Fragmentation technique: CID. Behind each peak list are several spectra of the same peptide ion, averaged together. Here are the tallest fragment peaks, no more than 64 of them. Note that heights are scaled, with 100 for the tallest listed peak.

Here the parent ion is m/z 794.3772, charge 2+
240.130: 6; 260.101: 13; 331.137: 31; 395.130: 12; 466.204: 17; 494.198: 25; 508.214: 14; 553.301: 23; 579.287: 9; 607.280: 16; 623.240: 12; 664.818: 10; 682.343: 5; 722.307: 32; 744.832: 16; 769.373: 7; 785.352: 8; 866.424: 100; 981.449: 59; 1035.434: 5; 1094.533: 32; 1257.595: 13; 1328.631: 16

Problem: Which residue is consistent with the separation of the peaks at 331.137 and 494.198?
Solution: The two peaks differ by 163.061; this matches tyrosine (Y), residue mass 163.063.

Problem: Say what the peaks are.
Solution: 553.301 [y5]; 682.343 [y6 +E]; 769.373 [y7 +S]; 866.424 [y8 +P]; 981.449 [y9 +D]; 1094.533 [y10 +L]; 1257.595 [y11 +Y]; 1328.631 [y12 +A]; 664.818 [y12(2+)]; 744.832 [y13(2+) +C(cam)]; 260.101 [b2 +VC(cam)]; 331.137 [b3 +A]; 494.198 [b4 +Y]; 607.280 [b5 +L]; 722.307 [b6 +D]; 1035.434 [b9 +PSE]; 466.204 [a4]; 579.287 [a5]; 395.130 [internal C(cam)AY]; 508.214 [internal C(cam)AYL]

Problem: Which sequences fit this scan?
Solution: VC(cam)AYLDPSEPTHAK (0.99)

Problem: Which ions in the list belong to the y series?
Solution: y5, y6, y7, y8, y9, y10, y11, y12 and y13.

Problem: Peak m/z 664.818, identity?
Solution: Ion y12(2+) is the peak at m/z 664.818: the last 12 residues (AYLDPSEPTHAK), charge 2+.

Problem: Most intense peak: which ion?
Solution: The peak at m/z 866.424 is assigned to y8, which represents the last 8 residues (PSEPTHAK), charge 1+.